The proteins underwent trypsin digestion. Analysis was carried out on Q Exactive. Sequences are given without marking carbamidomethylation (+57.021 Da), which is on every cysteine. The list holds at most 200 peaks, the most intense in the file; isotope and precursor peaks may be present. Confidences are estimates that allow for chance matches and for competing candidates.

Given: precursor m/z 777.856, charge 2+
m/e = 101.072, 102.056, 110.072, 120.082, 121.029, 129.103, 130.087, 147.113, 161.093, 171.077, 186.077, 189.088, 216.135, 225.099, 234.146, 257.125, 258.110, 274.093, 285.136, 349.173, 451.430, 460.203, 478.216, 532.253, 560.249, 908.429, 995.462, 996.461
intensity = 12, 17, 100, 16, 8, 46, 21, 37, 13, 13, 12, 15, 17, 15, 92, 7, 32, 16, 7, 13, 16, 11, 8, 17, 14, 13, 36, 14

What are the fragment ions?
immonium E at 102.056 | immonium H at 110.072 | immonium F at 120.082 | y1-H2O at 129.103 | y1-NH3 at 130.087 | y1 at 147.113 | a2 at 161.093 | b2-H2O at 171.077 | b2 at 189.088 | y2-H2O at 216.135 | int(HS) at 225.099 | y2 at 234.146 | b3-H2O at 258.110 | int(FH) at 285.136 | y3 at 349.173 | y4-H2O at 460.203 | y4 at 478.216 | a5 at 532.253 | b5 at 560.249 | y8 at 908.429 | y9 at 995.462 | y9 M+1 at 996.461

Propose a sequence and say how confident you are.
* TSSFHSSLTEQ[Deamidated]DSK (firm, 98%)

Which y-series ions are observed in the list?
y1, y2, y3, y4, y8 and y9.

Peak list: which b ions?
b2 and b5.

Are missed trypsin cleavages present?
Zero missed sites.